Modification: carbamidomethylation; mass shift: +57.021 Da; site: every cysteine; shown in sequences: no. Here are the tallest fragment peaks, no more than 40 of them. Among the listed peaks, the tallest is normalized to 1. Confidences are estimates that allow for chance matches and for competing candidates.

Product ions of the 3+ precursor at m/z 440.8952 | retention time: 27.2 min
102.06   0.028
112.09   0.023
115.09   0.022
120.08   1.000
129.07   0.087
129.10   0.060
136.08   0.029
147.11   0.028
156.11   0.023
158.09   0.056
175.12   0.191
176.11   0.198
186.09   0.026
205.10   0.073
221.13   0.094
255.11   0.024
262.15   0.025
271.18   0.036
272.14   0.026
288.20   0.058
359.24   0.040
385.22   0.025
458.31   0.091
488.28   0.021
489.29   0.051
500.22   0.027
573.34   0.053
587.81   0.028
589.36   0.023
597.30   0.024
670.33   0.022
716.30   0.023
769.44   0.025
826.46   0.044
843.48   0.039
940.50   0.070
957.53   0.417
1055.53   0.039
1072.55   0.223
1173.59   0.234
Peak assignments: 112.09 immonium R-NH3 | 120.08 immonium F | 158.09 y1-NH3+ | 175.12 y1+ | 221.13 a2+ | 271.18 y2-NH3+ | 272.14 internal RD | 288.20 y2+ | 359.24 y3+ | 385.22 y7-NH3++ | 458.31 y4+ | 573.34 y5+ | 769.44 y7-NH3+ | 826.46 y8-NH3+ | 843.48 y8+ | 940.50 y9-NH3+ | 957.53 y9+ | 1055.53 y10-NH3+ | 1072.55 y10+ | 1173.59 y11+
Sequences that fit:
1. FTDNGGRDVALR | high
Modified residues: none
Formula: C55H89N19O19
From protein: Histidine--tRNA ligase (hisS, A0AAE6M688)
Measured neutral mass: 1319.664 Da
Residues the ladder does not order: G5-R7

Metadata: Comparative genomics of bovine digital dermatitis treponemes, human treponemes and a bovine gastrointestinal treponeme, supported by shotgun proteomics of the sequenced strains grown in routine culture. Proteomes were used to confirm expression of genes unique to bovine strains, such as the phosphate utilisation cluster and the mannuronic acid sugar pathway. Sample details: material: cell pellet. Proteolysis: trypsin. Source instrument: Q Exactive.